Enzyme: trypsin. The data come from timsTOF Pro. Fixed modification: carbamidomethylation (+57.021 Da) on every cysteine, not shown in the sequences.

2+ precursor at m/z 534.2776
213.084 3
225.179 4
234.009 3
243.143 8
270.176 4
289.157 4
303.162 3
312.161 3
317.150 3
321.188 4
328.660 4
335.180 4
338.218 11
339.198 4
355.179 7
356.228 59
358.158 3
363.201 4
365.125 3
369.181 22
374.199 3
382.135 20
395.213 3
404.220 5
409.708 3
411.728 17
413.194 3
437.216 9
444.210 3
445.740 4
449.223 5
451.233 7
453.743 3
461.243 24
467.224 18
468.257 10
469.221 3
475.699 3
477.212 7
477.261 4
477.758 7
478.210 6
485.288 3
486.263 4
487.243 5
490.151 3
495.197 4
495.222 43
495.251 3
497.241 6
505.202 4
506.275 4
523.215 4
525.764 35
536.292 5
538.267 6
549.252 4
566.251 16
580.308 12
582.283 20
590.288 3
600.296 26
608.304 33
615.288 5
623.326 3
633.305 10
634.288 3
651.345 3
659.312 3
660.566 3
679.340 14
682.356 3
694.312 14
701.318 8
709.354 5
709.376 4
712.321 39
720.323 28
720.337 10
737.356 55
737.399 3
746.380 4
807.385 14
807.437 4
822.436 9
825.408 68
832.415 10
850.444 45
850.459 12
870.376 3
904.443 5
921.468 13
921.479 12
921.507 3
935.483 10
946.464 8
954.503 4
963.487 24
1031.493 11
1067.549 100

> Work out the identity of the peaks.
243.14 -> b2 | 338.22 -> b3-H2O | 339.20 -> b3-NH3 | 356.23 -> b3 | 358.16 -> internal IED | 369.18 -> b6^2 | 382.14 -> internal EDH | 437.22 -> internal DHLA | 451.23 -> y4-NH3 | 461.24 -> b8^2 | 468.26 -> y4 | 477.26 -> y8^2 | 495.22 -> internal IEDH | 525.76 -> prec-NH3^2 | 566.25 -> y5-NH3 | 582.28 -> b5-H2O | 600.30 -> b5 | 694.31 -> y6-H2O | 712.32 -> y6 | 720.34 -> b6-NH3 | 737.36 -> b6 | 807.39 -> y7-H2O | 825.41 -> y7 | 832.42 -> b7-H2O | 850.44 -> b7 | 904.44 -> b8-NH3 | 921.48 -> b8 | 935.48 -> y8-H2O | 1067.55 -> prec

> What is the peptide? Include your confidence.
1. NKIEDHLAQ [near certain]